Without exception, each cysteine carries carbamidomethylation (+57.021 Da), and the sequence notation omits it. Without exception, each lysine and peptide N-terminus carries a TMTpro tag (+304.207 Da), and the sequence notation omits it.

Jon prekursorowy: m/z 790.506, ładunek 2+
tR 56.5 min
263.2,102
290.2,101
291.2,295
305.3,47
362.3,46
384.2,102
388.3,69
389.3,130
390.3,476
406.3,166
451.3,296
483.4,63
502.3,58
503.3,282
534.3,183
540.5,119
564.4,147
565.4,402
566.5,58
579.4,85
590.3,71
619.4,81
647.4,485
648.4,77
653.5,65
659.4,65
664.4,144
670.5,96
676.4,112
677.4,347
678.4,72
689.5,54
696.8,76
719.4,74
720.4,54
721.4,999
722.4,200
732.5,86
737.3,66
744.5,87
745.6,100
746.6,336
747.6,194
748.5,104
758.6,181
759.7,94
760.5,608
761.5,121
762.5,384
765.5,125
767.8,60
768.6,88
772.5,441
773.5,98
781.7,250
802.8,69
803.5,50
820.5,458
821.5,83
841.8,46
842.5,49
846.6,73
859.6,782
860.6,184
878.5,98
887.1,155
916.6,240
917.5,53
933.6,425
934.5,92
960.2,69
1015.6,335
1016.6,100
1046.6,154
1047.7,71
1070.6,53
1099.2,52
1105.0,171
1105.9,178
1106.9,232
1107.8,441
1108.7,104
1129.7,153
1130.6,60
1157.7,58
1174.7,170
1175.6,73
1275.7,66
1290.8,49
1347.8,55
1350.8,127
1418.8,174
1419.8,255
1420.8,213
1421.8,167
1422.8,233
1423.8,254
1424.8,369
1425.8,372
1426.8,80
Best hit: TQILVGVNK
Confidence: 0.99
Other contenders: -
Elemental formula: C59[13C]14H128N14[15N]4O19 | Share of listed intensity explained: 44% | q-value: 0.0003 | Protein match: Cholinesterase (BCHE, P06276) | Residues: 343-351 | Species: Homo sapiens
Explained peaks: 721.4: y4, 859.6: b5, 760.5: b4, 647.4: b3, 820.5: y5, 933.6: y6, 565.4: y2, 1015.6: b7, 451.3: y1, 781.7: precursor-H2O++, 916.6: b6, 722.4: y4 isotope, 860.6: b5 isotope, 534.3: b2, 1174.7: y8, 406.3: b1, 1046.6: y7, 1129.7: b8, 664.4: y3, 761.5: b4 isotope, 1016.6: b7 isotope, 934.5: y6 isotope, 821.5: y5 isotope, 619.4: a3, 648.4: b3 isotope, 1175.6: y8 isotope, 1047.7: y7 isotope, 1130.6: b8 isotope, 566.5: y2 isotope, 1157.7: y8-NH3, 917.5: b6 isotope, 803.5: y5-NH3, 842.5: b5-NH3

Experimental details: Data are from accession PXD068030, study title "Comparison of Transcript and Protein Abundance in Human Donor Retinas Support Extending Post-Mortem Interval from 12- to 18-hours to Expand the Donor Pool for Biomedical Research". The sample derives from Homo sapiens. Peptides were generated by digestion with trypsin. Which instrument and fragmentation? Orbitrap Eclipse and CID. Low-resolution MS/MS; allow 0.5 m/z on fragment masses.